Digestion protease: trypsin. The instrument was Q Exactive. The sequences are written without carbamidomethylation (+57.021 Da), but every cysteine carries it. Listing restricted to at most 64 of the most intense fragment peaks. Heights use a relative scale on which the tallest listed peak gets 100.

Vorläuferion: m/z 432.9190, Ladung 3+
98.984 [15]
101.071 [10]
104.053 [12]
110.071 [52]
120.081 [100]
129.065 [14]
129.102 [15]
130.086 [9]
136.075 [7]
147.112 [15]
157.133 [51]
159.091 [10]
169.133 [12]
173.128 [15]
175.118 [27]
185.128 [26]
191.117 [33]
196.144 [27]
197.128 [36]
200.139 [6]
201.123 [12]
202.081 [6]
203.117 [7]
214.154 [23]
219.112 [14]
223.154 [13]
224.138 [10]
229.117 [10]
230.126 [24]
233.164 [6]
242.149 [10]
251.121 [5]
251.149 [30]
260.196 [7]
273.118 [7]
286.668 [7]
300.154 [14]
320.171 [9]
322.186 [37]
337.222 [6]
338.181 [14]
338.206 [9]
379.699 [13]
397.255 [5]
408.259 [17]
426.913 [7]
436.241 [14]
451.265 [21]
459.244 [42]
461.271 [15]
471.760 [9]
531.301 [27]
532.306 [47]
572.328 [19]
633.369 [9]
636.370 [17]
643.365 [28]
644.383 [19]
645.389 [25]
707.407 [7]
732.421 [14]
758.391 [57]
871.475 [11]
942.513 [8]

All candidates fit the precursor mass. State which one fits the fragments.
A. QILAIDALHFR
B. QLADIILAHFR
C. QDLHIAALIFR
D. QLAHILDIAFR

Answer: A
The counts of b and y ions that match are 14 for A, 6 for B, 2 for C and 3 for D.

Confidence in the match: 0.99
Ion assignments: 101.071 is a1+; 110.071 is H immonium; 120.081 is F immonium; 157.133 is internal-LA-CO; 175.118 is y1+; 185.128 is internal-LA; 201.123 is internal-ID-CO; 214.154 is a2+; 223.154 is internal-LH-CO; 224.138 is b2-H2O+; 229.117 is internal-ID; 230.126 is y3++; 242.149 is b2+; 251.149 is internal-LH; 286.668 is y4++; 300.154 is internal-AID; 322.186 is y2+; 337.222 is b3-H2O+; 338.206 is b3-NH3+; 379.699 is y6++; 408.259 is b4-H2O+; 426.913 is prec-H2O+++; 436.241 is y7++; 459.244 is y3+; 471.760 is y8++; 572.328 is y4+; 636.370 is b6-H2O+; 643.365 is y5+; 707.407 is b7-H2O+; 758.391 is y6+; 871.475 is y7+; 942.513 is y8+